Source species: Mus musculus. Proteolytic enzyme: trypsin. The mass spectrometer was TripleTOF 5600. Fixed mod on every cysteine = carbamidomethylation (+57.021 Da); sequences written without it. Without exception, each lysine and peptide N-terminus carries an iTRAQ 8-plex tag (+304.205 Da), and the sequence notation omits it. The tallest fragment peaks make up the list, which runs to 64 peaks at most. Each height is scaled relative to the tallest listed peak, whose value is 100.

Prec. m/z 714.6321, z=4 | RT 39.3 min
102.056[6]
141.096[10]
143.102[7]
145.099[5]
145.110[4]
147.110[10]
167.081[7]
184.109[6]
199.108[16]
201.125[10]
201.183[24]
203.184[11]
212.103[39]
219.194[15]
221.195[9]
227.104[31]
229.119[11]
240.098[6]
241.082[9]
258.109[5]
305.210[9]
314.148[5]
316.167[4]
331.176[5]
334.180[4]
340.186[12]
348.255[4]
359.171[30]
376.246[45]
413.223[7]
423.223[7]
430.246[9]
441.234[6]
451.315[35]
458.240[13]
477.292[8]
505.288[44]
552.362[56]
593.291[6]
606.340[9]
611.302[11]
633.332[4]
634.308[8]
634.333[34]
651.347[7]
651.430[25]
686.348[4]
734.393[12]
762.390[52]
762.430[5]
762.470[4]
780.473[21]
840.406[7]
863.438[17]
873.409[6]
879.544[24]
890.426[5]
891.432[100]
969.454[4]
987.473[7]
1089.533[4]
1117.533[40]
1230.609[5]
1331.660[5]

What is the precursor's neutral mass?
2854.499 Da, calculated as (m/z − 1.00728) × 4.

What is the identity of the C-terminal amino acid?
K, that is, lysine.

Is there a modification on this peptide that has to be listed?
No modification to report.

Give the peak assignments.
184.109 -> int PN-28, 199.108 -> int TP, 212.103 -> int PN, 227.104 -> int EP, 229.119 -> int VE, 240.098 -> int EQ-18, 258.109 -> int EQ, 305.210 -> whole tag, 340.186 -> int PEL, 348.255 -> a1, 359.171 -> int PNF, 376.246 -> b1, 441.234 -> int PELT, 451.315 -> y1, 458.240 -> int PNFV, 477.292 -> a2, 505.288 -> b2, 552.362 -> y2, 606.340 -> a3, 634.333 -> b3, 651.430 -> y3, 686.348 -> int PNFVVE, 734.393 -> a4, 762.390 -> b4, 762.470 -> y4-18, 780.473 -> y4, 863.438 -> a5, 873.409 -> b5-18, 879.544 -> y5, 891.432 -> b5, 1089.533 -> a7, 1117.533 -> b7, 1230.609 -> b8, 1331.660 -> b9

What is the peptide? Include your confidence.
AEEQEPELTSTPNFVVEVTK
Chance of being right: 99%

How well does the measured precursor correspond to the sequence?
Calculated m/z: 714.6338; error: -2.4 ppm.

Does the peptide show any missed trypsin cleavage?
Missed cleavages: none.

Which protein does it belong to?
Complement component 1 Q subcomponent-binding protein, mitochondrial (C1qbp, Q8R5L1), residues 153 to 172.